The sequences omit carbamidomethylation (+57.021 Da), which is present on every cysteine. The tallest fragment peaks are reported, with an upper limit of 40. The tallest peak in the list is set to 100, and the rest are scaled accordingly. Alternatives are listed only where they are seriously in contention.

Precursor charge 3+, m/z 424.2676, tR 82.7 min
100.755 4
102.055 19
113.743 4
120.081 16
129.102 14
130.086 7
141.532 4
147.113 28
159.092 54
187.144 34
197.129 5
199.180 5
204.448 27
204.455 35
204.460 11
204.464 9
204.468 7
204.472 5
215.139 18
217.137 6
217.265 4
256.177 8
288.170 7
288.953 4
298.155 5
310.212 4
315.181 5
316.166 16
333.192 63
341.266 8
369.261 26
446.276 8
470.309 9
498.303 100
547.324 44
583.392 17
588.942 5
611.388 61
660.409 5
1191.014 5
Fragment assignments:
E immonium	102.06
b2-NH3^2	120.08
y1-H2O	129.10
y1-NH3	130.09
y1	147.11
W immonium	159.09
int(IT-CO)	187.14
int(IT-H2O)	197.13
int(IT)	215.14
b2	256.18
y2-H2O	315.18
y2-NH3	316.17
y2	333.19
a3	341.27
b3	369.26
y3	446.28
a4	470.31
b4	498.30
y4	547.32
a5	583.39
b5	611.39
y5	660.41
Rank 1: RVLELITIWK, probability 99%
Mods: none; Monoisotopic mass: 1269.7809 Da; Mass error: +0.1 ppm; Backbone bonds with an ion: 8 of 9; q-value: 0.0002; Precursor neutral mass: 1269.781 Da; Order taken from the database: R1-V2

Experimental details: Enzyme: trypsin. Instrument | Q Exactive.